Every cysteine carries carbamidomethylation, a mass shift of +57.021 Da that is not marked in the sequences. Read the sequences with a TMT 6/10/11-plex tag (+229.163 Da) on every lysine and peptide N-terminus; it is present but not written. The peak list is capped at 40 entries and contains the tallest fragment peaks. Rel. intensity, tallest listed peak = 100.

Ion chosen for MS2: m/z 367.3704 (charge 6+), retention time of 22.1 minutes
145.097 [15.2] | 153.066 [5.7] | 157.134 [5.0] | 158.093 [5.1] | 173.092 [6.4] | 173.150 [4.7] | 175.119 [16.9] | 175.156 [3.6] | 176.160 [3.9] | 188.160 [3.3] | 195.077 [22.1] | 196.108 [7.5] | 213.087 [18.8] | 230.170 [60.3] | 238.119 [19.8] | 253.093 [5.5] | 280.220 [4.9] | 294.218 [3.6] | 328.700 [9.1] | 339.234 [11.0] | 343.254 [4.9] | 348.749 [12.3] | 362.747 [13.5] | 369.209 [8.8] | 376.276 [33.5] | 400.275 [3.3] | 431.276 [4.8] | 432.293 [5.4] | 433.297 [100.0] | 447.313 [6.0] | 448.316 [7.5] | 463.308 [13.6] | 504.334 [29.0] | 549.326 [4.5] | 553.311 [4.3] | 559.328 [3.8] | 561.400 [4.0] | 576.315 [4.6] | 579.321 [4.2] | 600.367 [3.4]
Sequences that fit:
- KHHEDEIDHHSK (confidence 0.99)
Modifications: only the fixed ones
Molecular formula: C87[13C]12H154N25[15N]3O28
Monoisotopic mass: 2198.1801 Da
Precursor mass error: -0.6 ppm
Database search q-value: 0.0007
From protein: ATPase inhibitor, mitochondrial (Atp5if1, O35143)
Neutral mass: 2198.179 Da
Order taken from the database: E4-D5, E6-H9
Peak annotations:
230.170 → tag ion
294.218 → b1^2
362.747 → b2^2
376.276 → y1
431.276 → b3^2
463.308 → y2
553.311 → b5^2
600.367 → y3

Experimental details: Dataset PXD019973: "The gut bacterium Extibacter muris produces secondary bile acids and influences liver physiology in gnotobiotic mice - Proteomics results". Species sampled: Mus musculus. Protein cleavage by trypsin. The peptides were measured on Q Exactive HF.